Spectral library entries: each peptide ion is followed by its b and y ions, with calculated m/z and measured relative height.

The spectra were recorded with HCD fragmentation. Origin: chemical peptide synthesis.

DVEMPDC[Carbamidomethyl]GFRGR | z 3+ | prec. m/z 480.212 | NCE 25
m=175.119;h=2 "y1" | m=215.103;h=18 "b2" | m=232.140;h=1 "y2" | m=296.669;h=1 "y5++" | m=344.145;h=11 "b3" | m=376.685;h=14 "y6++" | m=434.198;h=3 "y7++" | m=475.186;h=1 "b4"
m=482.725;h=59 "y8++" | m=548.245;h=38 "y9++" | m=592.331;h=1 "y5" | m=612.766;h=100 "y10++" | m=964.442;h=1 "y8"

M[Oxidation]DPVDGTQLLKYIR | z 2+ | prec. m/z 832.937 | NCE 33
m=175.119;h=13 "y1" | m=263.070;h=18 "b2" | m=288.203;h=6 "y2" | m=360.122;h=9 "b3" | m=451.266;h=24 "y3" | m=459.191;h=6 "b4" | m=546.332;h=9 "y9++" | m=574.218;h=5 "b5"
m=579.361;h=14 "y4" | m=603.846;h=9 "y10++" | m=653.380;h=6 "y11++" | m=692.445;h=14 "y5" | m=701.906;h=100 "y12++" | m=759.420;h=4 "y13++" | m=805.529;h=9 "y6" | m=933.588;h=11 "y7"
m=1034.636;h=8 "y8" | m=1091.657;h=38 "y9" | m=1206.684;h=43 "y10" | m=1305.753;h=10 "y11" | m=1402.805;h=23 "y12" | m=1517.832;h=2 "y13"

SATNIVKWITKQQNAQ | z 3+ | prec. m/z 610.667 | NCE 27
m=147.076;h=100 "y1" | m=159.076;h=44 "b2" | m=218.114;h=8 "y2" | m=260.124;h=18 "b3" | m=357.711;h=5 "b7++" | m=374.167;h=22 "b4" | m=450.751;h=13 "b8++" | m=487.251;h=34 "b5"
m=507.293;h=8 "b9++" | m=586.320;h=29 "b6" | m=622.841;h=5 "y10++" | m=672.375;h=15 "y11++" | m=714.414;h=14 "b7" | m=728.917;h=6 "y12++" | m=749.922;h=15 "b13++" | m=785.939;h=13 "y13++"
m=806.944;h=50 "b14++" | m=817.416;h=25 "y7" | m=836.462;h=21 "y14++" | m=842.462;h=57 "b15++" | m=900.494;h=30 "b8" | m=1013.578;h=18 "b9" | m=1114.625;h=12 "b10"